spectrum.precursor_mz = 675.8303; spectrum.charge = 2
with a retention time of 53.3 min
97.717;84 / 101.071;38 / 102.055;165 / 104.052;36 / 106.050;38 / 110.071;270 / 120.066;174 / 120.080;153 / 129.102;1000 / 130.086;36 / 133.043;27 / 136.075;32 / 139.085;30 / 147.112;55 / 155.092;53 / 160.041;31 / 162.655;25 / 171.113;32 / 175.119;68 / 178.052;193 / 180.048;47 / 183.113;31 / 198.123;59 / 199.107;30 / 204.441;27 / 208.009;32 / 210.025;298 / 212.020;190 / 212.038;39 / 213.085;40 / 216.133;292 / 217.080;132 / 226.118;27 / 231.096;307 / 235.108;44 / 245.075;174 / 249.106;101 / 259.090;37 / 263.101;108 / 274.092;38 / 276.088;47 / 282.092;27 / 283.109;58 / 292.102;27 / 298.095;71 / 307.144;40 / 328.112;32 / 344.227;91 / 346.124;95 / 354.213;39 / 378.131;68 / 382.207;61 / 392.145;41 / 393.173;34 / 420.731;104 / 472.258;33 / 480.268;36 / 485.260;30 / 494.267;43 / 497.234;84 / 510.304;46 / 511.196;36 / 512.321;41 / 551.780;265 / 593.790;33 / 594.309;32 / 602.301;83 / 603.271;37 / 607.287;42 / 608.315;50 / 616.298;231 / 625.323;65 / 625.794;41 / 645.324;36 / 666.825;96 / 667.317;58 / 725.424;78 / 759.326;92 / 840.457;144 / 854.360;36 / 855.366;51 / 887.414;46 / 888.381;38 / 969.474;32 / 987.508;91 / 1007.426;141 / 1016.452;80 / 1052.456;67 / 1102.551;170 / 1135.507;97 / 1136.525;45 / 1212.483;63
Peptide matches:
* SKKPAGGVDFDET	0.99
Matched intensity: 43% | Cleavages seen: 8 of 12 | Protein match: Protein PAXX (PAXX, Q9BUH6) | Neutral mass: 1349.646 Da | Residues the ladder does not order: S1-K2, P4-A5, G6-V8
Peaks accounted for: 120.066 = y1 | 249.106 = y2 | 511.196 = y4 | 1007.426 = y10 | 1135.507 = y11 | 216.133 = b2 | 344.227 = b3 | 512.321 = b5 | 725.424 = b8 | 840.457 = b9 | 420.731 = b9^2+ | 987.508 = b10 | 494.267 = b10^2+ | 1102.551 = b11 | 551.780 = b11^2+ | 616.298 = b12^2+ | 102.055 = y1-18 | 231.096 = y2-18 | 346.124 = y3-18 | 198.123 = b2-18 | 199.107 = b2-17 | 354.213 = b8-18^2+ | 485.260 = b10-18^2+ | 607.287 = b12-18^2+ | 666.825 = p-18^2+ | 667.317 = p-17^2+ | 226.118 = internal PAG | 378.131 = internal DFD | 382.207 = internal PAGGV | 392.145 = internal FDE | 497.234 = internal PAGGVD | 120.080 = immonium F

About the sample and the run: Species listed for the study: Homo sapiens and Mus musculus. Proteins were cut into peptides with trypsin. Acquisition instrument: Q Exactive.